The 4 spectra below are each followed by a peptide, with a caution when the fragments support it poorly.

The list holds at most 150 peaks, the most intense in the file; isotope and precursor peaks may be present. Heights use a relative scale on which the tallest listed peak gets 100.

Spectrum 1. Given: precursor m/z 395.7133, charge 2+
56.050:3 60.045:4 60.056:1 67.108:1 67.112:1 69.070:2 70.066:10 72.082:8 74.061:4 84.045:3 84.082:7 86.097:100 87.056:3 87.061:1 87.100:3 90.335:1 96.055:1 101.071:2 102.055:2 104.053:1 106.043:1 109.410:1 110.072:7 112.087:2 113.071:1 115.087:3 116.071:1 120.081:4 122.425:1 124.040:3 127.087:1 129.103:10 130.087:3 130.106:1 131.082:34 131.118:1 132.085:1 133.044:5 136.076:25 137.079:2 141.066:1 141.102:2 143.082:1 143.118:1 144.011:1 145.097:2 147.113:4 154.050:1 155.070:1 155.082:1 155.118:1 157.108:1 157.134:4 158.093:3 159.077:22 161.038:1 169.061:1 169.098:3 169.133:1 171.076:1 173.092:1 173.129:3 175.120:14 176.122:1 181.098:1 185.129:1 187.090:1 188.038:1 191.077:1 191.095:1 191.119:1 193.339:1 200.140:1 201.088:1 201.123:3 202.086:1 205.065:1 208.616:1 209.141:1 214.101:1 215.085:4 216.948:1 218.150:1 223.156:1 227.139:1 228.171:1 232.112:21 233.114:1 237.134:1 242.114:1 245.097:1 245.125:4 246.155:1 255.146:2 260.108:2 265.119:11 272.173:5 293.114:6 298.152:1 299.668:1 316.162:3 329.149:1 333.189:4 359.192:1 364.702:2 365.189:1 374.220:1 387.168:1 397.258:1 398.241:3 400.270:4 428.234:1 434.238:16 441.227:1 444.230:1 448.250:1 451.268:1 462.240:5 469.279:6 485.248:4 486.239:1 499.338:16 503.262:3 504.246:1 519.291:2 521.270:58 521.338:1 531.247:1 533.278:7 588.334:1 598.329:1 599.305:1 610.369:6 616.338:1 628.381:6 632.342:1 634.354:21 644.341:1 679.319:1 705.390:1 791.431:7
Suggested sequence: no peptide assigned

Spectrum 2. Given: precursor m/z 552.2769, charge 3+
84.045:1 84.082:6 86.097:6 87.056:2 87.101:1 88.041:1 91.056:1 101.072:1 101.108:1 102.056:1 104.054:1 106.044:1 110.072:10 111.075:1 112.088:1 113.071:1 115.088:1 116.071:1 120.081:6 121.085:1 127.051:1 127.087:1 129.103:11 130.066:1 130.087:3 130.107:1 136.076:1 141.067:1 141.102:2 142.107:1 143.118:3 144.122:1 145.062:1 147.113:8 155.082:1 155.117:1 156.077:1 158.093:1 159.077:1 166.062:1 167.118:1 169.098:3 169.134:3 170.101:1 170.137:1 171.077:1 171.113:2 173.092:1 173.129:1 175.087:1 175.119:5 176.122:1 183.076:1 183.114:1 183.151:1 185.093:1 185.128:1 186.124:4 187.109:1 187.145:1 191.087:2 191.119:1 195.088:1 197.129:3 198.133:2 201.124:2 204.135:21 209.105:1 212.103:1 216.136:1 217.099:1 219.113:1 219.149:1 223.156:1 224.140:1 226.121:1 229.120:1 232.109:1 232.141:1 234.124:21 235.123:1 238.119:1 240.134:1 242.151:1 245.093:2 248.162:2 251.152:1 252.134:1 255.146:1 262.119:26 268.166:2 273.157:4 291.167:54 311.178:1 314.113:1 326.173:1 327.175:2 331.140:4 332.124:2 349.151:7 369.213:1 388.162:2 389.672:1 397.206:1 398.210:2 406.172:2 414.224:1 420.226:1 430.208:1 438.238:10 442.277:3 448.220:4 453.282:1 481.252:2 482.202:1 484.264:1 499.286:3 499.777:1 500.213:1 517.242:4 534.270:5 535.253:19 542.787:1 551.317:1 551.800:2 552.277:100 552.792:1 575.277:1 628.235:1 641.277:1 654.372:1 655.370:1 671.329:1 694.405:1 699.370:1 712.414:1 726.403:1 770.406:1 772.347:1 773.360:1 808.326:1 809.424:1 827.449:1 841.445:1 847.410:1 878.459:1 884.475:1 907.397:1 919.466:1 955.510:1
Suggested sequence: no peptide assigned

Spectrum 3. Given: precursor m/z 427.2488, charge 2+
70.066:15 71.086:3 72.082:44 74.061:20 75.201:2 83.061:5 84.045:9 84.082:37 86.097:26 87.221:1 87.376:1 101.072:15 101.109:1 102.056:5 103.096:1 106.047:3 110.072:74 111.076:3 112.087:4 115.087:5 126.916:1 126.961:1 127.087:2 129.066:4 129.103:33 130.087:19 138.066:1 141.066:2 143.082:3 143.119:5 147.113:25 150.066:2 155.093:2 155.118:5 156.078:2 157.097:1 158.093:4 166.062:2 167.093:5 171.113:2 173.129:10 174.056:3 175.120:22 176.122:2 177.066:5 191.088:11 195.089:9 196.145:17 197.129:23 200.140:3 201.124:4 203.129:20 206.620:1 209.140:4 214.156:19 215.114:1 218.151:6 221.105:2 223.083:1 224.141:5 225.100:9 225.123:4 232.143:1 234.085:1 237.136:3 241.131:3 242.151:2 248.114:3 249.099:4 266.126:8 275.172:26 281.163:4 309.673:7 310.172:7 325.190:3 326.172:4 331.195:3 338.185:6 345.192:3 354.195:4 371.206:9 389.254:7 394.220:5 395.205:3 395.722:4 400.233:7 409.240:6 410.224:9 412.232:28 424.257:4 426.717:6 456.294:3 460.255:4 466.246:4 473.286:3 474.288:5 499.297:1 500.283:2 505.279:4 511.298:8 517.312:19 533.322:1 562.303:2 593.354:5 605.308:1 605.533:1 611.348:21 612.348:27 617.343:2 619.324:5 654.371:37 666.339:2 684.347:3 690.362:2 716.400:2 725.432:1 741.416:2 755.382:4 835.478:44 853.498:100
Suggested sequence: QLTVHGAK (confidence 0.99)
Elemental formula: C37H64N12O11
Bond coverage: 7 of 7
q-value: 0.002
Organism: Streptomyces rimosus
Order taken from the database: none
Fragment ions:
- 72.082: V immonium
- 74.061: T immonium
- 84.045: Q-NH3 immonium
- 84.082: K-NH3 immonium
- 86.097: L/I immonium
- 101.072: a1
- 101.109: K immonium
- 110.072: H immonium
- 111.076: H immonium isotope
- 129.103: y1-H2O
- 130.087: y1-NH3
- 147.113: y1
- 200.140: y2-H2O
- 201.124: y2-NH3
- 206.620: y4²⁺
- 214.156: a2
- 218.151: y2
- 224.141: b2-H2O
- 225.123: b2-NH3
- 242.151: b2
- 266.126: internal HGA
- 275.172: y3
- 281.163: b5-H2O²⁺
- 309.673: b6-H2O²⁺
- 325.190: b3-H2O
- 326.172: b3-NH3
- 338.185: internal TVH
- 345.192: b7-H2O²⁺
- 354.195: b7²⁺
- 394.220: y4-H2O
- 395.205: y4-NH3
- 412.232: y4
- 424.257: b4-H2O
- 511.298: y5
- 562.303: b5-NH3
- 612.348: y6
- 619.324: b6-NH3
- 690.362: b7-NH3
- 725.432: y7

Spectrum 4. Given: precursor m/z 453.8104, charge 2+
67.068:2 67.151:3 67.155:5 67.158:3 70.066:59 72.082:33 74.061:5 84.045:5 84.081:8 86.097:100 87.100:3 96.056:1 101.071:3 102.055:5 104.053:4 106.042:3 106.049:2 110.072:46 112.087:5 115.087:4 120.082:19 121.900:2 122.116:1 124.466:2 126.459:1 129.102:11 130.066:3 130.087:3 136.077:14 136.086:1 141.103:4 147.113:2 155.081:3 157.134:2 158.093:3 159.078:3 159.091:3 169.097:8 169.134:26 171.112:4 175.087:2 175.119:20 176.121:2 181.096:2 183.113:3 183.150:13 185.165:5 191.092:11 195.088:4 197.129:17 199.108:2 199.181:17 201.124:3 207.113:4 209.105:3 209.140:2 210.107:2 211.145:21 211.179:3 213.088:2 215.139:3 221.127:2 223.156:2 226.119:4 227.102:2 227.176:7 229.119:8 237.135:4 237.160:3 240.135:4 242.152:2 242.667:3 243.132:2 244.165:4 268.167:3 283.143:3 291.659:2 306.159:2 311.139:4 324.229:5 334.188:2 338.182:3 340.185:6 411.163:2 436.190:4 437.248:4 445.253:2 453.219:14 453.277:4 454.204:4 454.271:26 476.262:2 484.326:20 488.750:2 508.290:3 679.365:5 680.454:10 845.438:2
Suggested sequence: unknown

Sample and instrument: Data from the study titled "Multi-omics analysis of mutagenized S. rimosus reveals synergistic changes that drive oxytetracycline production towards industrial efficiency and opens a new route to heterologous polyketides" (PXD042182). The sample originates from Streptomyces rimosus subsp. rimosus. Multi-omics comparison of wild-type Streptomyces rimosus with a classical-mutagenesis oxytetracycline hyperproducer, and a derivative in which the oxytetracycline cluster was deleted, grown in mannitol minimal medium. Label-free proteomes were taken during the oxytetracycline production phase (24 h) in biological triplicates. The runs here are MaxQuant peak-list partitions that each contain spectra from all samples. Protease for the digest: trypsin. The measurements were made on Q Exactive HF. The software merged each recognised isotope cluster into one peak at charge 1.